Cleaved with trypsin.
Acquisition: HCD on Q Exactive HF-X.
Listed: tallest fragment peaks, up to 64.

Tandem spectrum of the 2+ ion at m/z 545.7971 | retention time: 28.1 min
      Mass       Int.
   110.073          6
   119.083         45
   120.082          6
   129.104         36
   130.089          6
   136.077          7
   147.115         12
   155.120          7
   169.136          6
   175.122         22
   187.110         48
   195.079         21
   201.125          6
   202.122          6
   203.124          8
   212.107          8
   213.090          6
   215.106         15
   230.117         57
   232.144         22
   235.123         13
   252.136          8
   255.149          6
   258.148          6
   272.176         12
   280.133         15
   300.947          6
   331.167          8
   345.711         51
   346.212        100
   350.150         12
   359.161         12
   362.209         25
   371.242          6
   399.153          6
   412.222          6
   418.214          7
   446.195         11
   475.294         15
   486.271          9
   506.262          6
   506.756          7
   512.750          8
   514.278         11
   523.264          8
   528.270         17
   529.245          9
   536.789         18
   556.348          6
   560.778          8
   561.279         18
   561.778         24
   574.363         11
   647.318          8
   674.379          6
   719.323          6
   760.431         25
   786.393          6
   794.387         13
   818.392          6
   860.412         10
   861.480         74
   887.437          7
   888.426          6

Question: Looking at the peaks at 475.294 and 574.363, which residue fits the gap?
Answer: Measured gap 99.069 versus residue mass 99.068: a match to valine (V).

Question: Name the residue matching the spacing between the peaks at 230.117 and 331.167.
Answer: For a gap of 101.050, the match is threonine (T), with residue mass 101.048.

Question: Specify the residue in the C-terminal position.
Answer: Lysine, i.e. K.

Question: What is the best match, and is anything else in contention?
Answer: TQTGEVLSQK (very high, 99%)

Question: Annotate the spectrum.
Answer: 129.104 y1-H2O | 130.089 y1-NH3 | 147.115 y1 | 202.122 a2 | 212.107 b2-H2O | 213.090 b2-NH3 | 230.117 b2 | 258.148 y2-NH3 | 331.167 b3 | 362.209 y3 | 475.294 y4 | 486.271 y9-H2O++ | 536.789 parent-H2O++ | 556.348 y5-H2O | 574.363 y5 | 760.431 y7 | 861.480 y8

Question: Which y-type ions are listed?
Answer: y1, y3, y4, y5, y7 and y8.

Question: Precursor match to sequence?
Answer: Theory gives m/z 545.7906; the error is then +11.9 ppm.

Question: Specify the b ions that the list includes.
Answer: b2 and b3.